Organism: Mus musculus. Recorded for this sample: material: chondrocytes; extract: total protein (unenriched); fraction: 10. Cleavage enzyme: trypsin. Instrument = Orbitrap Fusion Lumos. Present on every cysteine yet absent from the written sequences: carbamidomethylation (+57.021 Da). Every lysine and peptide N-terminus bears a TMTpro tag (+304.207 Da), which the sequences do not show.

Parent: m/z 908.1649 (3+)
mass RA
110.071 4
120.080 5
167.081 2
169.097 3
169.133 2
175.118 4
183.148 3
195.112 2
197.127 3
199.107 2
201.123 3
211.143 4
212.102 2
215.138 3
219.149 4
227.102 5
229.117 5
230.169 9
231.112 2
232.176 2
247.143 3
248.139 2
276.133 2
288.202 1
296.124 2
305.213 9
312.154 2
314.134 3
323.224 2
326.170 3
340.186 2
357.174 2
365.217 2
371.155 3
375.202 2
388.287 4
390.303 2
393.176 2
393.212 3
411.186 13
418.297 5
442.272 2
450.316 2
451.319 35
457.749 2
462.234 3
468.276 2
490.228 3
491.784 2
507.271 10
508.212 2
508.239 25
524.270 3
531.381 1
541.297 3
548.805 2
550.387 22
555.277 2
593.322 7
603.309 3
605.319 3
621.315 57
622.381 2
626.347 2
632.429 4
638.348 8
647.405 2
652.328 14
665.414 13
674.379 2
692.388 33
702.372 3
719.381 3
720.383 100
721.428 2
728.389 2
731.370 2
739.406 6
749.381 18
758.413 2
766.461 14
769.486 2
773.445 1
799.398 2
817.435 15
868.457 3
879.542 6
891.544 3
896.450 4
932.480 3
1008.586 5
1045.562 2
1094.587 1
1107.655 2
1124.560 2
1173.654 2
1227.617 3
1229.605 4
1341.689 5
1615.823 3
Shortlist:
* SDNVPPPTDLQFVELTDVK (0.99)
Chemical formula: C110[13C]14H198N24[15N]4O39; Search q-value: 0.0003; Source protein: Fibronectin (Fn1, P11276); Residues: 903-921; Stretches of unproven order: S1-D2, P6-D9, L10-F12
Labelled peaks: 120.080: imm(F); 169.133: VP-CO internal; 195.112: PP internal; 197.127: VP internal; 199.107: PT internal; 201.123: DL-CO internal; 215.138: LT internal; 219.149: FV-CO internal; 229.117: DL internal; 247.143: FV internal; 248.139: QF-CO internal; 276.133: QF internal; 296.124: PTD-H2O internal; 305.213: tag ion; 314.134: PTD internal; 357.174: DLQ internal; 375.202: QFV internal; 393.212: PPPT internal; 411.186: PPTD internal; 451.319: y1; 507.271: b2; 508.239: PPPTD internal; 524.270: PPTDL internal; 550.387: y2; 555.277: PTDLQ internal; 593.322: a3; 603.309: b3-H2O; 621.315: b3; 647.405: y3-H2O; 652.328: PPTDLQ internal; 665.414: y3; 692.388: a4; 702.372: b4-H2O; 720.383: b4; 739.406: y17^3; 766.461: y4; 817.435: b5; 879.542: y5; 1008.586: y6; 1094.587: b8-H2O; 1107.655: y7; 1227.617: b9; 1615.823: b12